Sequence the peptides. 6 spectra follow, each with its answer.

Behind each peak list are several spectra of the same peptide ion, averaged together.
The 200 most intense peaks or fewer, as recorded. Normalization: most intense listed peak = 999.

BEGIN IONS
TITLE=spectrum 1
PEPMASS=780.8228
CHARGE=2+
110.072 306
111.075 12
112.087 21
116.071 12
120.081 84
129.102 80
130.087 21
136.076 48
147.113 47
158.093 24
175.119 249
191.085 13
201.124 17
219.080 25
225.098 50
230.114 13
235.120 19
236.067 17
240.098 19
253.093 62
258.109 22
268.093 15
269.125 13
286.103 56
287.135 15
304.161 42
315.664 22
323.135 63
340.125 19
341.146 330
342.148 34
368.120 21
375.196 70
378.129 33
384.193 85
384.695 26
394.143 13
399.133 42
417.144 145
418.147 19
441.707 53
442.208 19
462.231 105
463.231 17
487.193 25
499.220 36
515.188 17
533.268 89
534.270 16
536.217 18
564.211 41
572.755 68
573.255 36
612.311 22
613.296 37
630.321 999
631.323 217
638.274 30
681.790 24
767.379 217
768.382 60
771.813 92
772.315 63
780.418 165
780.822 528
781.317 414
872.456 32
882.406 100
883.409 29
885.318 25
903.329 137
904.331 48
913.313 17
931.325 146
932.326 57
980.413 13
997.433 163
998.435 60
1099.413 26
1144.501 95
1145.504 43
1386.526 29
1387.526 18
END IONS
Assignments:
m/z 175.119: y(1) +R
m/z 304.161: y(2) +E
m/z 375.196: y(3) +A
m/z 462.231: y(4) +S
m/z 533.268: y(5) +A
m/z 630.321: y(6) +P
m/z 767.379: y(7) +H
m/z 384.193: y(7)^2+
m/z 882.406: y(8) +D
m/z 441.707: y(8)^2+
m/z 997.433: y(9) +D
m/z 499.220: y(9)^2+
m/z 1144.501: y(10) +F
m/z 572.755: y(10)^2+
m/z 638.274: y(11)^2+ +M
m/z 681.790: y(12)^2+ +S
m/z 286.103: b(3) +Q[Gln->pyro-Glu]SS
m/z 417.144: b(4) +M
m/z 564.211: b(5) +F
m/z 931.325: b(8) +DDH
m/z 1099.413: b(10) +PA
m/z 1386.526: b(13) +SAE
m/z 158.093: y(1)-NH3
m/z 287.135: y(2)-NH3
m/z 612.311: y(6)-H2O
m/z 613.296: y(6)-NH3
m/z 980.413: y(9)-NH3
m/z 268.093: b(3)-H2O
m/z 399.133: b(4)-H2O
m/z 913.313: b(8)-H2O
m/z 258.109: a(3)
m/z 536.217: a(5)
m/z 903.329: a(8)
m/z 771.813: p-H2O^2+
m/z 780.822: p^2+
m/z 191.085: SM-CO internal
m/z 219.080: SM internal
m/z 225.098: DH-CO internal
m/z 230.114: ASA internal
m/z 235.120: HP internal
m/z 253.093: DH internal
m/z 368.120: DDH internal
m/z 378.129: FDD internal
m/z 394.143: MFD internal
m/z 515.188: FDDH internal
m/z 110.072: immonium H
m/z 112.087: immonium R-NH3
m/z 120.081: immonium F
m/z 111.075: immonium H isotope
m/z 384.695: y(7)^2+ isotope
m/z 418.147: b(4) isotope
m/z 442.208: y(8)^2+ isotope
m/z 463.231: y(4) isotope
m/z 534.270: y(5) isotope
m/z 573.255: y(10)^2+ isotope
m/z 631.323: y(6) isotope
m/z 768.382: y(7) isotope
m/z 772.315: p-H2O^2+ isotope
m/z 781.317: p^2+ isotope
m/z 883.409: y(8) isotope
m/z 904.331: a(8) isotope
m/z 932.326: b(8) isotope
m/z 998.435: y(9) isotope
m/z 1145.504: y(10) isotope
m/z 1387.526: b(13) isotope
Candidate peptides:
* Q[Gln->pyro-Glu]SSMFDDHPASAER | near certain, 99%
Formula: C64H93N19O25S
Bond coverage: 12 of 13

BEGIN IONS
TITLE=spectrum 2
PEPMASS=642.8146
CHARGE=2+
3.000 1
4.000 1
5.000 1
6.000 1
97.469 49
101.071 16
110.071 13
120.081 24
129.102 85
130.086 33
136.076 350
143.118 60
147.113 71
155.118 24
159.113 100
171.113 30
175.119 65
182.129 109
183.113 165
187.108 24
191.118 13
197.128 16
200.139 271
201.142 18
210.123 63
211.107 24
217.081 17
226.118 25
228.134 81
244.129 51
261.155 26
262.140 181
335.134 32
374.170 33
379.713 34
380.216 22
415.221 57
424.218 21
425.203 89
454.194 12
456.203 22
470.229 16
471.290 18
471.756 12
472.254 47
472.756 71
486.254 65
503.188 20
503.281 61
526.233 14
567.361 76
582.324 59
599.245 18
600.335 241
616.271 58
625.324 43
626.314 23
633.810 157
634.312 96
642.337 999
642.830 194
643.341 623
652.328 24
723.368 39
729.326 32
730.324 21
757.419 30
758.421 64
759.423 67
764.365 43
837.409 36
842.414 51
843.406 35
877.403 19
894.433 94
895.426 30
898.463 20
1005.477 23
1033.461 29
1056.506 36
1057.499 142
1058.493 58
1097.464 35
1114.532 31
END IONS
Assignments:
m/z 147.113: y(1) +K
m/z 262.140: y(2) +N[Deamidated]
m/z 425.203: y(3) +Y
m/z 652.328: y(5) +NL
m/z 723.368: y(6) +A
m/z 837.409: y(7) +N
m/z 894.433: y(8) +G
m/z 1057.499: y(9) +Y
m/z 228.134: b(2) +QV
m/z 129.102: y(1)-H2O
m/z 130.086: y(1)-NH3
m/z 244.129: y(2)-H2O
m/z 877.403: y(8)-NH3
m/z 210.123: b(2)-H2O
m/z 211.107: b(2)-NH3
m/z 374.170: b(3)-NH3
m/z 616.271: b(6)-NH3
m/z 729.326: b(7)-H2O
m/z 842.414: b(8)-H2O
m/z 843.406: b(8)-NH3
m/z 1005.477: b(9)-H2O
m/z 101.071: a(1)
m/z 200.139: a(2)
m/z 633.810: p-H2O^2+
m/z 335.134: YGN internal
m/z 136.076: immonium Y
m/z 201.142: a(2) isotope
m/z 634.312: p-H2O^2+ isotope
m/z 730.324: b(7)-H2O isotope
m/z 895.426: y(8) isotope
m/z 1058.493: y(9) isotope
Candidate peptides:
* QVYGNANLYN[Deamidated]K | very likely, 95%
* QVYGNAN[Deamidated]LYNK | long shot, 5%
Too few site-determining ions to place the modification firmly.
Formula: C57H85N15O19
Bond coverage: 8 of 10

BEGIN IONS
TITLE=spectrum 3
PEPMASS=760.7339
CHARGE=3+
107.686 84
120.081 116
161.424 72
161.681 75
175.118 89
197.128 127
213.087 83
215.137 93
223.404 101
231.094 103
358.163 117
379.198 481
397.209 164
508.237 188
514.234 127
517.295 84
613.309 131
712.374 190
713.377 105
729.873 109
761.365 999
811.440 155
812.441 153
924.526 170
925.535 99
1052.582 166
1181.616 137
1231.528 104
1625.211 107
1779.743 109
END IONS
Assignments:
m/z 175.118: y(1) +R
m/z 514.234: y(4) +SHD
m/z 613.309: y(5) +V
m/z 712.374: y(6) +V
m/z 811.440: y(7) +V
m/z 924.526: y(8) +L
m/z 1052.582: y(10) +GA
m/z 1181.616: y(11) +E
m/z 397.209: b(4)
m/z 379.198: b(4)-H2O
m/z 508.237: b(5)-H2O
m/z 197.128: LT-H2O internal
m/z 213.087: TE-H2O internal
m/z 215.137: LT internal
m/z 231.094: TE internal
m/z 120.081: immonium F
m/z 713.377: y(6) isotope
m/z 812.441: y(7) isotope
m/z 925.535: y(8) isotope
Candidate peptides:
* Q[Gln->pyro-Glu]ALTEALIEFEGALVVVSHDR | very likely, 90%
Formula: C102H162N26O33
Bond coverage: 9 of 20

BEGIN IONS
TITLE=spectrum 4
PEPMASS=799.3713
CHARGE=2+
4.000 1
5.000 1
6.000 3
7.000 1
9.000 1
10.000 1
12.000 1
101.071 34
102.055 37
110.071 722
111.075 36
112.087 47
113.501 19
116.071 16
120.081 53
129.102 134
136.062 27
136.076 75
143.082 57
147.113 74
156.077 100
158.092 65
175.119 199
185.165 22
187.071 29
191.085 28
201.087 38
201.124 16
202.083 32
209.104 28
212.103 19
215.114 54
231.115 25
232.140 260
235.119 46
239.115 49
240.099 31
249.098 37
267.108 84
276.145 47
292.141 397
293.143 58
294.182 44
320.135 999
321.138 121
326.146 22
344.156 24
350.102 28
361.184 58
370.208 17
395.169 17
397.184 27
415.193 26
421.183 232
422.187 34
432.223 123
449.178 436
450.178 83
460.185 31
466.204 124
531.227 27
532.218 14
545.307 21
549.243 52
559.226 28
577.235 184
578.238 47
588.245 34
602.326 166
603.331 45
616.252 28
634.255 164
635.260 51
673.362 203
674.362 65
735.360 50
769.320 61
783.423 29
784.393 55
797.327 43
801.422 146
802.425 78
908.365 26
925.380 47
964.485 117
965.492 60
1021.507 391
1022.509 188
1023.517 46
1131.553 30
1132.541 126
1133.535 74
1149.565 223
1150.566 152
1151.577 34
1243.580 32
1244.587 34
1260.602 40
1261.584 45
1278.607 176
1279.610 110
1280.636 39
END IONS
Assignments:
m/z 175.119: y(1) +R
m/z 232.140: y(2) +G
m/z 361.184: y(3) +E
m/z 432.223: y(4) +A
m/z 545.307: y(5) +I
m/z 602.326: y(6) +G
m/z 673.362: y(7) +A
m/z 801.422: y(8) +Q
m/z 964.485: y(9) +Y
m/z 1021.507: y(10) +G
m/z 1149.565: y(11) +Q
m/z 1278.607: y(12) +E
m/z 320.135: b(3) +Q[Gln->pyro-Glu]AH
m/z 449.178: b(4) +E
m/z 577.235: b(5) +Q
m/z 634.255: b(6) +G
m/z 797.327: b(7) +Y
m/z 925.380: b(8) +Q
m/z 158.092: y(1)-NH3
m/z 215.114: y(2)-NH3
m/z 344.156: y(3)-NH3
m/z 415.193: y(4)-NH3
m/z 784.393: y(8)-NH3
m/z 1131.553: y(11)-H2O
m/z 1132.541: y(11)-NH3
m/z 1260.602: y(12)-H2O
m/z 1261.584: y(12)-NH3
m/z 559.226: b(5)-H2O
m/z 616.252: b(6)-H2O
m/z 292.141: a(3)
m/z 421.183: a(4)
m/z 549.243: a(5)
m/z 769.320: a(7)
m/z 187.071: EG internal
m/z 201.087: AE internal
m/z 209.104: AH internal
m/z 239.115: HE-CO internal
m/z 249.098: HE-H2O internal
m/z 267.108: HE internal
m/z 370.208: QAGI internal
m/z 395.169: HEQ internal
m/z 466.204: AHEQ internal
m/z 101.071: immonium Q
m/z 102.055: immonium E
m/z 110.071: immonium H
m/z 112.087: immonium R-NH3
m/z 136.076: immonium Y
m/z 111.075: immonium H isotope
m/z 293.143: a(3) isotope
m/z 321.138: b(3) isotope
m/z 422.187: a(4) isotope
m/z 450.178: b(4) isotope
m/z 578.238: b(5) isotope
m/z 603.331: y(6) isotope
m/z 635.260: b(6) isotope
m/z 674.362: y(7) isotope
m/z 802.425: y(8) isotope
m/z 965.492: y(9) isotope
m/z 1022.509: y(10) isotope
m/z 1023.517: y(10) 2nd isotope
m/z 1133.535: y(11)-NH3 isotope
m/z 1150.566: y(11) isotope
m/z 1151.577: y(11) 2nd isotope
m/z 1279.610: y(12) isotope
Candidate peptides:
* Q[Gln->pyro-Glu]AHEQGYQAGIAEGR | near certain, 99%
Formula: C67H100N22O24
Bond coverage: 12 of 14

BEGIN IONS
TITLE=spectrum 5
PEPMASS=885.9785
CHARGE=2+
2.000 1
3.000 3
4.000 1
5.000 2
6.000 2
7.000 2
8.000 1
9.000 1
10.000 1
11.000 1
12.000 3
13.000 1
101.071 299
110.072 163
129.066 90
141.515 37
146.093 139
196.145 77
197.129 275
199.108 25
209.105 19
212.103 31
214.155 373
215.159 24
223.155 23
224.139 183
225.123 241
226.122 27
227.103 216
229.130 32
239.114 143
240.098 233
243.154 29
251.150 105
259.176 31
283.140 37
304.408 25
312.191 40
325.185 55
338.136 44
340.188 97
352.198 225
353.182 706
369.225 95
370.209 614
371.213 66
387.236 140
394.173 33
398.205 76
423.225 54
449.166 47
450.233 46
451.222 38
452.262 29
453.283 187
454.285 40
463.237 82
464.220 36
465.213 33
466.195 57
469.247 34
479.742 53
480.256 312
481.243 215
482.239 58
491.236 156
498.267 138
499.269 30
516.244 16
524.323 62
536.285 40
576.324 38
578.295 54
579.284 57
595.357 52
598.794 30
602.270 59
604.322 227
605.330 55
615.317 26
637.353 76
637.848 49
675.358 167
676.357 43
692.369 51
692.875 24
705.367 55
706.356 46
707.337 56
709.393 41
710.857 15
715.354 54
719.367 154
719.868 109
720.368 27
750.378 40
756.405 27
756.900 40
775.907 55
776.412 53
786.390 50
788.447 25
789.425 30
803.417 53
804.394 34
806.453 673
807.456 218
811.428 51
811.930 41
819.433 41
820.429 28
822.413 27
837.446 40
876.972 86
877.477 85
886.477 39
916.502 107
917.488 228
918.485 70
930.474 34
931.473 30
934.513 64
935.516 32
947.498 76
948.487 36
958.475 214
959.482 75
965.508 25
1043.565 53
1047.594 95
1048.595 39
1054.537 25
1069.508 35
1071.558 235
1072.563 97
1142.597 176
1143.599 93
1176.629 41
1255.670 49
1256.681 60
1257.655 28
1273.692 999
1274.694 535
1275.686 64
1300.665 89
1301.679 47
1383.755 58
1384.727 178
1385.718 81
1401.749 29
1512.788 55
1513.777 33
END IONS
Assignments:
m/z 453.283: y(4)
m/z 524.323: y(5) +A
m/z 595.357: y(6) +A
m/z 709.393: y(7) +N
m/z 806.453: y(8) +P
m/z 934.513: y(9) +Q
m/z 1047.594: y(10) +I
m/z 1273.692: y(12) +PE
m/z 637.353: y(12)^2+
m/z 1401.749: y(13) +Q
m/z 370.209: b(3) +QLQ
m/z 498.267: b(4) +Q
m/z 837.446: b(7) +PEI
m/z 965.508: b(8) +Q
m/z 692.369: y(7)-NH3
m/z 789.425: y(8)-NH3
m/z 917.488: y(9)-NH3
m/z 1255.670: y(12)-H2O
m/z 1384.727: y(13)-NH3
m/z 1512.788: y(14)-NH3
m/z 756.405: y(14)-H2O^2+
m/z 756.900: y(14)-NH3^2+
m/z 224.139: b(2)-H2O
m/z 225.123: b(2)-NH3
m/z 352.198: b(3)-H2O
m/z 353.182: b(3)-NH3
m/z 480.256: b(4)-H2O
m/z 481.243: b(4)-NH3
m/z 578.295: b(5)-NH3
m/z 706.356: b(6)-H2O
m/z 707.337: b(6)-NH3
m/z 819.433: b(7)-H2O
m/z 947.498: b(8)-H2O
m/z 948.487: b(8)-NH3
m/z 1300.665: b(12)-H2O
m/z 719.367: b(13)-H2O^2+
m/z 775.907: b(14)-H2O^2+
m/z 811.428: b(15)-H2O^2+
m/z 101.071: a(1)
m/z 214.155: a(2)
m/z 876.972: p-H2O^2+
m/z 199.108: PE-CO internal
m/z 209.105: AH internal
m/z 212.103: PN internal
m/z 223.155: HL-CO internal
m/z 226.122: QP internal
m/z 227.103: PE internal
m/z 251.150: HL internal
m/z 283.140: PNA internal
m/z 340.188: PEI internal
m/z 491.236: PNAAH internal
m/z 604.322: PNAAHL internal
m/z 110.072: immonium H
m/z 215.159: a(2) isotope
m/z 371.213: b(3) isotope
m/z 454.285: y(4) isotope
m/z 482.239: b(4)-NH3 isotope
m/z 499.269: b(4) isotope
m/z 605.330: PNAAHL internal isotope
m/z 637.848: y(12)^2+ isotope
m/z 719.868: b(13)-H2O^2+ isotope
m/z 720.368: b(13)-H2O^2+ 2nd isotope
m/z 776.412: b(14)-H2O^2+ isotope
m/z 807.456: y(8) isotope
m/z 811.930: b(15)-H2O^2+ isotope
m/z 820.429: b(7)-H2O isotope
m/z 877.477: p-H2O^2+ isotope
m/z 918.485: y(9)-NH3 isotope
m/z 935.516: y(9) isotope
m/z 1048.595: y(10) isotope
m/z 1256.681: y(12)-H2O isotope
m/z 1274.694: y(12) isotope
m/z 1275.686: y(12) 2nd isotope
m/z 1301.679: b(12)-H2O isotope
m/z 1385.718: y(13)-NH3 isotope
m/z 1513.777: y(14)-NH3 isotope
Candidate peptides:
* QLQQPEIQPNAAHLAL | near certain, 99%
Formula: C78H127N23O24
Bond coverage: 9 of 15

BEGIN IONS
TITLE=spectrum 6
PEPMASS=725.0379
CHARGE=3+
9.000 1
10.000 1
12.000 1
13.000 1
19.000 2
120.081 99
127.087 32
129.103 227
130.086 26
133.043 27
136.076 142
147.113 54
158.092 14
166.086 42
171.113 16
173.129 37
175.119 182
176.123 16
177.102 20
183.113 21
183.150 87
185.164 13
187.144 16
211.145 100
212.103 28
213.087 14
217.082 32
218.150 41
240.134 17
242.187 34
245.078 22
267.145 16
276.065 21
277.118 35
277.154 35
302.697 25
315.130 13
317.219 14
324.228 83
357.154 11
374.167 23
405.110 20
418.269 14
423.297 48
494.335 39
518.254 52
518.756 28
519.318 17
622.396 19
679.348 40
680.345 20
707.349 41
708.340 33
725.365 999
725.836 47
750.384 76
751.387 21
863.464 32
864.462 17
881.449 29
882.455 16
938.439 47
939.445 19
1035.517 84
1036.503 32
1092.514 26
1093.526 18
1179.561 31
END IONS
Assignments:
m/z 147.113: y(1) +K
m/z 218.150: y(2) +A
m/z 317.219: y(3) +V
m/z 418.269: y(4) +T
m/z 519.318: y(5) +T
m/z 679.348: y(6) +C[Carbamidomethyl]
m/z 750.384: y(7) +A
m/z 938.439: y(9) +GM
m/z 1035.517: y(10) +P
m/z 518.254: y(10)^2+
m/z 1092.514: y(11) +G
m/z 1179.561: y(12) +S
m/z 211.145: b(2) +PI
m/z 324.228: b(3) +I
m/z 423.297: b(4) +V
m/z 494.335: b(5) +A
m/z 622.396: b(6) +Q
m/z 129.103: y(1)-H2O
m/z 130.086: y(1)-NH3
m/z 863.464: b(9)-H2O
m/z 183.150: a(2)
m/z 171.113: VA internal
m/z 212.103: GPG internal
m/z 315.130: AQD internal
m/z 133.043: immonium C(cam)
m/z 518.756: y(10)^2+ isotope
m/z 680.345: y(6) isotope
m/z 751.387: y(7) isotope
m/z 864.462: b(9)-H2O isotope
m/z 939.445: y(9) isotope
m/z 1093.526: y(11) isotope
Candidate peptides:
* PIIVAQDGSLSGPGMAC[Carbamidomethyl]TTVAK | near certain, 99%
Formula: C92H157N25O31S2
Bond coverage: 16 of 21

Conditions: Source organism: Escherichia coli. MS/MS fragmentation: HCD.